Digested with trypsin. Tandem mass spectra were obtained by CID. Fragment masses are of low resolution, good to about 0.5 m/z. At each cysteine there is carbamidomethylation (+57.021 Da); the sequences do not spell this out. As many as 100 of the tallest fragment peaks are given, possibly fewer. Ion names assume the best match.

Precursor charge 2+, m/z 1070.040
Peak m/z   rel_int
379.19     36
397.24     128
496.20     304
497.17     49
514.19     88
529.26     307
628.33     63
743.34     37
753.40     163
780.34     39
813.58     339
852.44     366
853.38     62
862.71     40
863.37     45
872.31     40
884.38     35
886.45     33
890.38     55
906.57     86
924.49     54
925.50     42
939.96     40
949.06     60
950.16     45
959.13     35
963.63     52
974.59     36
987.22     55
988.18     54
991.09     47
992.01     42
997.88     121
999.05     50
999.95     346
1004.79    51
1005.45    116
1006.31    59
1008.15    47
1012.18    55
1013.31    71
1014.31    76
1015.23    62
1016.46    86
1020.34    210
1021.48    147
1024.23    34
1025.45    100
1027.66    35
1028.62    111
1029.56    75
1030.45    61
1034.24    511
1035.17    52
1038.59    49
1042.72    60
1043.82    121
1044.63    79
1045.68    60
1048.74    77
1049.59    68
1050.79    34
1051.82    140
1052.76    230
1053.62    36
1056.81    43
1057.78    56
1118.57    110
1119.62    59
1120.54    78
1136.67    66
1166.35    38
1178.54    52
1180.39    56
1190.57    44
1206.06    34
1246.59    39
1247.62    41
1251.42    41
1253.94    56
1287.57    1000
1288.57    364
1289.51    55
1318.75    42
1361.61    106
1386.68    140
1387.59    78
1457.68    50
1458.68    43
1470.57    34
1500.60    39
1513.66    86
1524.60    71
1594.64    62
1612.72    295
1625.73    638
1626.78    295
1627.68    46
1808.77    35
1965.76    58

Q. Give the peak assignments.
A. 1020.34 y8, 1287.57 y11, 1386.68 y12, 1457.68 y13, 1625.73 y15, 813.58 y15²⁺, 906.57 y17²⁺, 514.19 b5, 753.40 b8, 852.44 b9, 1594.64 b16, 397.24 b4-H2O, 496.20 b5-H2O, 497.17 b5-H2O M+1, 853.38 b9 M+1, 1021.48 y8 M+1, 1288.57 y11 M+1, 1387.59 y12 M+1, 1458.68 y13 M+1, 1626.78 y15 M+1

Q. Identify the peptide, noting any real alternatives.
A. [Acetyl]-ATLSVPAAVPAVAEDCEQLR
Probability: 99%
Also possible: none